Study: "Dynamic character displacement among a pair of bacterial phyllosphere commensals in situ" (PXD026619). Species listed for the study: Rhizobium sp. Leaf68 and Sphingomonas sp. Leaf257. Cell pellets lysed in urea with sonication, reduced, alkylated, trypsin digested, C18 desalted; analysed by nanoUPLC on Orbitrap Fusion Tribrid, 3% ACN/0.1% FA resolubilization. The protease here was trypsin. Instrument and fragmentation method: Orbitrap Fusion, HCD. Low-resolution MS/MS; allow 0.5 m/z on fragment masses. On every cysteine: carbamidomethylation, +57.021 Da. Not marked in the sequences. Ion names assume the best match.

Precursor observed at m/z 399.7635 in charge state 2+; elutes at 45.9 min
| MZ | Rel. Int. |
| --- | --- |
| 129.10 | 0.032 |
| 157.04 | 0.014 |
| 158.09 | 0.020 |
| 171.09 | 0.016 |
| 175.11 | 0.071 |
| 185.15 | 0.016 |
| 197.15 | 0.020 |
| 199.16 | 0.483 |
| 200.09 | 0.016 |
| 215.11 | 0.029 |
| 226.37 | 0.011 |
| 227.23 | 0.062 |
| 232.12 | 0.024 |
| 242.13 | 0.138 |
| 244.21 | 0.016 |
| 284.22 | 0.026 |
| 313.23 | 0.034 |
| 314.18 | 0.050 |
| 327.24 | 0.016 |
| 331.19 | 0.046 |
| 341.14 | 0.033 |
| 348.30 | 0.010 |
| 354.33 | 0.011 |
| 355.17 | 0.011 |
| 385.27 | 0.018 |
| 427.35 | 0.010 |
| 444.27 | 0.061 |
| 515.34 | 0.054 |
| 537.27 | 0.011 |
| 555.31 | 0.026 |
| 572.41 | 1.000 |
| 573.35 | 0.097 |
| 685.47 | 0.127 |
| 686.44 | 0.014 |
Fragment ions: 175.11 y1; 232.12 y2; 331.19 y3; 444.27 y4; 515.34 y5; 572.41 y6; 685.47 y7; 227.23 b2; 284.22 b3; 158.09 y1-NH3; 215.11 y2-NH3; 313.23 y3-H2O; 314.18 y3-NH3; 555.31 y6-NH3; 199.16 a2; 573.35 y6 iso1; 686.44 y7 iso1
Hits:
#1 IIGALVGR (50%)
#2 IIGAIVGR (50%)
Observed mass: 797.512 Da